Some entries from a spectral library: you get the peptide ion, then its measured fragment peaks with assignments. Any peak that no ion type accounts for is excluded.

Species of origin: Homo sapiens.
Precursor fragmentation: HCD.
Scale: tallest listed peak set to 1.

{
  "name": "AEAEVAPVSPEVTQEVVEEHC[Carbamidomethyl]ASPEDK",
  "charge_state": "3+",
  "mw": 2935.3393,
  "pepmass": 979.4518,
  "mz": [102.055, 129.102, 147.112, 169.133, 173.092, 183.077, 197.128, 199.107, 201.087, 227.102, 262.139, 272.122, 284.160, 300.155, 326.171, 371.191, 373.172, 383.153, 401.166, 482.222, 488.236, 500.232, 571.271, 575.265, 943.378, 1041.955, 1042.464, 1072.438, 1085.473, 1183.521, 1201.470, 1202.481],
  "rel_int": [0.079, 0.052, 0.087, 0.119, 0.222, 0.048, 0.112, 0.049, 1.000, 0.250, 0.079, 0.393, 0.202, 0.304, 0.094, 0.068, 0.071, 0.068, 0.268, 0.062, 0.208, 0.196, 0.075, 0.073, 0.096, 0.118, 0.232, 0.076, 0.087, 0.244, 0.090, 0.117],
  "annotation": ["imm E", "y1-H2O", "y1", "int(PV-CO)", "a2", "b2-H2O", "int(PV)", "int(PE-CO)", "b2", "int(PE)", "y2", "b3", "int(PVS)", "int(AEV)", "int(PEV)", "int(AEVA)", "y3-H2O", "b4-H2O", "b4", "b5-H2O", "y4", "b5", "b6", "y5", "y8", "y18(2+)", "y18(2+) iso1", "y9", "y19(2+)", "y21(2+)", "y10", "y10 iso1"]
}
ID confidence: 0.99

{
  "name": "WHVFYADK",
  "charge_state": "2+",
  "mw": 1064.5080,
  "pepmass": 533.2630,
  "mz": [110.072, 120.081, 129.102, 130.087, 136.076, 147.113, 159.092, 209.140, 219.149, 235.108, 237.134, 244.129, 247.144, 262.139, 283.145, 296.151, 311.140, 324.146, 333.177, 350.136, 384.203, 410.207, 423.214, 440.222, 496.240, 524.748, 547.264, 570.286, 643.309, 742.375, 879.439, 919.406],
  "rel_int": [0.203, 0.051, 0.337, 0.238, 0.108, 0.339, 0.518, 0.122, 0.032, 0.098, 0.144, 0.037, 0.097, 0.354, 0.049, 0.084, 0.037, 1.000, 0.247, 0.048, 0.035, 0.090, 0.307, 0.702, 0.268, 0.713, 0.025, 0.040, 0.445, 0.896, 0.204, 0.042],
  "annotation": ["imm H", "imm F", "y1-H2O", "y1-NH3", "imm Y", "y1", "imm W", "int(HV-CO)", "int(VF-CO)", "int(YA)", "int(HV)", "y2-H2O", "int(VF)", "y2", "int(FY-CO)", "a2", "int(FY)", "b2", "y3", "int(YAD)", "int(HVF)", "int(VFY)", "b3", "y7(2+)", "y4", "prec-NH3(2+)", "int(HVFY)", "b4", "y5", "y6", "y7", "b7"]
}
ID confidence: 0.99

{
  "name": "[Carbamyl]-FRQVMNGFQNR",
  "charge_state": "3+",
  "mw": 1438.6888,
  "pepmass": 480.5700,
  "mz": [120.082, 158.094, 175.121, 228.136, 272.138, 289.163, 347.180, 400.195, 417.224, 475.237, 564.298, 574.307, 621.317, 718.334, 735.360, 849.384],
  "rel_int": [0.315, 0.057, 0.313, 0.238, 0.093, 0.126, 0.068, 0.232, 0.540, 0.314, 0.126, 0.504, 0.628, 0.321, 1.000, 0.085],
  "annotation": ["imm F", "y1-NH3", "y1", "int(QV)", "y2-NH3", "y2", "b2", "y3-NH3", "y3", "b3", "y4", "b4", "y5", "y6-NH3", "y6", "y7-NH3"]
}
ID confidence: 0.99